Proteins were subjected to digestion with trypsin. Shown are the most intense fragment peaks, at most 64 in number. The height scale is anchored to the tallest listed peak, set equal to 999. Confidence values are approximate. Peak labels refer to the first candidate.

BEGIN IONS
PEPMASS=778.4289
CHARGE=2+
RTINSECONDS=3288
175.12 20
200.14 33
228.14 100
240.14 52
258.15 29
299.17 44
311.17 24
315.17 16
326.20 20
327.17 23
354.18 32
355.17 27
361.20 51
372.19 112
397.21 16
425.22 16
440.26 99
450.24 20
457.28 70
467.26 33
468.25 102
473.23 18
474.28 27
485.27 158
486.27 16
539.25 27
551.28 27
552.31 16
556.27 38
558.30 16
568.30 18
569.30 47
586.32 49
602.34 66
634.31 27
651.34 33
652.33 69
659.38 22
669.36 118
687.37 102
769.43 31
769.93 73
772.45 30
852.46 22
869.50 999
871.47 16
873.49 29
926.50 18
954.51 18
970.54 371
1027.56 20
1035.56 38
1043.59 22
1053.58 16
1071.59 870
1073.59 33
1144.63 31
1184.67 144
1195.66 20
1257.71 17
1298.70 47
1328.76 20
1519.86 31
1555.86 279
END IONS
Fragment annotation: y1 175.12 | y2 361.20 | y3 474.28 | y4 602.34 | y6 772.45 | y7 869.50 | y8 970.54 | y9 1071.59 | y10 1184.67 | y11 1298.70 | b3 258.15 | b4 372.19 | b5 485.27 | b6 586.32 | b7 687.37 | b10 954.51 | b12 1195.66 | y7-NH3 852.46 | y9-H2O 1053.58 | b3-H2O 240.14 | b4-H2O 354.18 | b4-NH3 355.17 | b5-H2O 467.26 | b5-NH3 468.25 | b6-H2O 568.30 | b6-NH3 569.30 | b7-H2O 669.36 | a5 457.28 | a7 659.38 | parent-H2O^2 769.43 | parent-NH3^2 769.93 | parent 1555.86 | int. LN 228.14 | int. GIQ 299.17
Putative IDs: {"GSLNITTPGIQIWR": 0.99}
Chemical formula: C70H114N20O20
Precursor mass error: -5.5 ppm
Cleavages seen: 10 of 13
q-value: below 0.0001
Measured neutral mass: 1554.843 Da
Order not fixed by the main ion series: G1-L3, G9-I10